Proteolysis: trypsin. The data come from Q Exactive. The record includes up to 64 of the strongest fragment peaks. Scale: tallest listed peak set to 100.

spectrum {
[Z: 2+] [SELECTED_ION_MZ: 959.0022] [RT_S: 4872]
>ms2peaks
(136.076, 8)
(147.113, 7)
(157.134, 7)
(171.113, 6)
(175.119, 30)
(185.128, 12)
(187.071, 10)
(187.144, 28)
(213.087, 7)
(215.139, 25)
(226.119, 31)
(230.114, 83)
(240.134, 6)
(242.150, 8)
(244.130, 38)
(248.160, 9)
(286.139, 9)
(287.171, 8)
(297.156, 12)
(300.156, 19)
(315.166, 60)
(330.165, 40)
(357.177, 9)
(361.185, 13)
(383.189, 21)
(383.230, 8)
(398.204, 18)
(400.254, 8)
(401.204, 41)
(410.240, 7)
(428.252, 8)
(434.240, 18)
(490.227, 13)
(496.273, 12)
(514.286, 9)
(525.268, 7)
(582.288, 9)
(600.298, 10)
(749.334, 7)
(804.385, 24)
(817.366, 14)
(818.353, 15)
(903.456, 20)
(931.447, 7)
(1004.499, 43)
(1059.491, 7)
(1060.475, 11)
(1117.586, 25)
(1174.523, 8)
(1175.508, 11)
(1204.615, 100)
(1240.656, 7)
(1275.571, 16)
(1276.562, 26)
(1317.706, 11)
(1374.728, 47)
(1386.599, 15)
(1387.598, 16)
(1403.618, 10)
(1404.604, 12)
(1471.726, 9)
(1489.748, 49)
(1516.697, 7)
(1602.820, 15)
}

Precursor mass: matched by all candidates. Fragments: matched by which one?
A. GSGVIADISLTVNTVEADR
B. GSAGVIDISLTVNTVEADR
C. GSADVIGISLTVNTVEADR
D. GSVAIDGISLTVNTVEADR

D, peptide GSVAIDGISLTVNTVEADR. Count the b and y ions that match: 10 for A, 10 for B, 11 for C and 16 for D.

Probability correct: 99%
Identified fragments:
| m/z | ion |
|---|---|
| 157.134 | internal AI-28 |
| 171.113 | internal VA |
| 175.119 | y1 |
| 185.128 | internal AI |
| 187.071 | internal AD |
| 187.144 | internal LT-28 |
| 215.139 | internal LT |
| 226.119 | b3-18 |
| 244.130 | b3 |
| 286.139 | internal IDG |
| 287.171 | a4 |
| 297.156 | b4-18 |
| 300.156 | internal AID |
| 315.166 | b4 |
| 330.165 | internal TVE |
| 357.177 | internal AIDG |
| 361.185 | y3 |
| 400.254 | a5 |
| 401.204 | internal TVEA |
| 410.240 | b5-18 |
| 428.252 | b5 |
| 490.227 | y4 |
| 525.268 | b6-18 |
| 582.288 | b7-18 |
| 600.298 | b7 |
| 804.385 | y7 |
| 903.456 | y8 |
| 1004.499 | y9 |
| 1117.586 | y10 |
| 1204.615 | y11 |
| 1317.706 | y12 |
| 1374.728 | y13 |
| 1471.726 | y14-18 |
| 1489.748 | y14 |
| 1602.820 | y15 |